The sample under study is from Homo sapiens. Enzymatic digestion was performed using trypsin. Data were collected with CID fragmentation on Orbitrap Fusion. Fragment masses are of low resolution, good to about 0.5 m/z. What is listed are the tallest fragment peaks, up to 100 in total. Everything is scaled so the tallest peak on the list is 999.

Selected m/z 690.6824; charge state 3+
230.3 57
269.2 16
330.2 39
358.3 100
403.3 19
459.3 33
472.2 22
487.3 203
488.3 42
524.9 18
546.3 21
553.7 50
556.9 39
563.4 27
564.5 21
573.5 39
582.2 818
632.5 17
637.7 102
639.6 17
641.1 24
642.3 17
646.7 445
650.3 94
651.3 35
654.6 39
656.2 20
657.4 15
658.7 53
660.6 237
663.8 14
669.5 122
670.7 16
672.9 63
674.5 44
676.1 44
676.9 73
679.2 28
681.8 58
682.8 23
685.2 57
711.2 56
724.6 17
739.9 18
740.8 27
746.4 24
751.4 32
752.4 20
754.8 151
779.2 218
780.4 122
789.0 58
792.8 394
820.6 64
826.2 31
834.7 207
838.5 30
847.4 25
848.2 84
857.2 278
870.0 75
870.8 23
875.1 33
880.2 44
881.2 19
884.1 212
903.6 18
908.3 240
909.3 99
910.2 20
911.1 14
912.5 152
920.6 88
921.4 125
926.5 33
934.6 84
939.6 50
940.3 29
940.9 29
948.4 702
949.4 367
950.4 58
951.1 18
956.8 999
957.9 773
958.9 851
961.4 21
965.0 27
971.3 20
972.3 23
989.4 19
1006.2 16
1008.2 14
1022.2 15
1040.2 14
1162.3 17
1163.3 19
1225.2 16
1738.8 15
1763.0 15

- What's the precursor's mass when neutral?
  Applying (m/z − 1.00728) × 3 yields 2069.025 Da.

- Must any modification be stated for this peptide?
  Yes. To be listed: a TMT 6/10/11-plex tag on the N-terminus, a TMT 6/10/11-plex tag on K8 and carbamidomethylation on C10.

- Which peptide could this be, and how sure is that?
  (+229.16)-QEYEEGGK(+229.16)QC(+57.02)VER (confident, 99%)

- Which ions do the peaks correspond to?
  a(1)+	330.2
b(1)+	358.3
a(2)+	459.3
b(2)+	487.3
b(2)+ 13C	488.3
y(4)+	563.4
y(8)++	582.2
y(9)-NH3++ or y(9)-H2O++	637.7
y(9)++	646.7
b(3)+	650.3
b(3)+ 13C	651.3
b(9)++	754.8
b(4)+	779.2
b(4)+ 13C	780.4
y(11)++	792.8
b(10)++	834.7
y(12)-H2O++ or y(12)-NH3++	848.2
y(12)++	857.2
b(11)++	884.1
b(5)+	908.3
b(5)+ 13C	909.3
b(12)-H2O++	939.6
b(12)++	948.4

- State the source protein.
  Actin-like protein 6A (ACTL6A, O96019), residues 414 to 426 (other genes whose proteins hold it: 1).

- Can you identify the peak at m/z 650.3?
  For m/z 650.3, the assignment is b(3)+: the first 3 residues (QEY), charge 1+.